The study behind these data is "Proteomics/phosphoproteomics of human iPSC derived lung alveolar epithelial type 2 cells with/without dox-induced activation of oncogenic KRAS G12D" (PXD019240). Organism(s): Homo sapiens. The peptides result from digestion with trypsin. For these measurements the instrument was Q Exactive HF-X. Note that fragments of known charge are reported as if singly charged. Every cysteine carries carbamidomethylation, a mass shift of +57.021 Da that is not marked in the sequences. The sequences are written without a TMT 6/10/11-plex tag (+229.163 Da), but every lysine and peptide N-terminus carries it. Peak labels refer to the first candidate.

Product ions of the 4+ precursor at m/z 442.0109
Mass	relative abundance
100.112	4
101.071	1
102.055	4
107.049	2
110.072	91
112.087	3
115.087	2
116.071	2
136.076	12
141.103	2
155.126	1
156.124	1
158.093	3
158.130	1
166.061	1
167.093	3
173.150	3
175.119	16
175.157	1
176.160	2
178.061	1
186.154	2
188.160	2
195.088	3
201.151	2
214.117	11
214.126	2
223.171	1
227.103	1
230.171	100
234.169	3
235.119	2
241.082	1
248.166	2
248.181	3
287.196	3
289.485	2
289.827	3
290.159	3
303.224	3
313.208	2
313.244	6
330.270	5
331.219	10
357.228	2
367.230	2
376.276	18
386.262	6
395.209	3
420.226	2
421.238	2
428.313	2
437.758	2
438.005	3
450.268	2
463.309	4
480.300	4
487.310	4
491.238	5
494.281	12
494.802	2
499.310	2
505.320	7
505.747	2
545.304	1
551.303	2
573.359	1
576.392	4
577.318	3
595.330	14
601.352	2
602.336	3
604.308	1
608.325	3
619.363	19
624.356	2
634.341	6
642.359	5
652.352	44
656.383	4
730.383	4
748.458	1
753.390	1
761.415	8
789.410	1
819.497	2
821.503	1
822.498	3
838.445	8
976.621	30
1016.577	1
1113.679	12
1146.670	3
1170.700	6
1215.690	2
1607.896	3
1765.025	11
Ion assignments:
* 376.28 = y1
* 505.32 = y2
* 619.36 = y3
* 976.62 = y4
* 1113.68 = y5
* 1170.70 = y6
* 331.22 = b1
* 494.28 = b2
* 595.33 = b3
* 652.35 = b4
* 789.41 = b5
* 395.21 = b5^2
* 1146.67 = b6
* 487.31 = y2-H2O
* 601.35 = y3-H2O
* 602.34 = y3-NH3
* 480.30 = y4-NH3^2
* 577.32 = b3-H2O
* 634.34 = b4-H2O
* 303.22 = a1
* 624.36 = a4
* 761.42 = a5
* 437.76 = precursor-NH3^4
* 1765.03 = precursor
* 167.09 = internal GH-CO
* 195.09 = internal GH
* 102.06 = immonium E
* 110.07 = immonium H
* 136.08 = immonium Y
* 230.17 = tag ion
* 438.01 = precursor-NH3^4+i
Likeliest peptide: TYTGHKNEK (prob. 99%)
PTMs: only the fixed ones
Monoisotopic mass: 1764.0139 Da
Cleavages seen: 8 of 8
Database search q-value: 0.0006
Measured neutral mass: 1764.014 Da
Order not shown by the fragments: none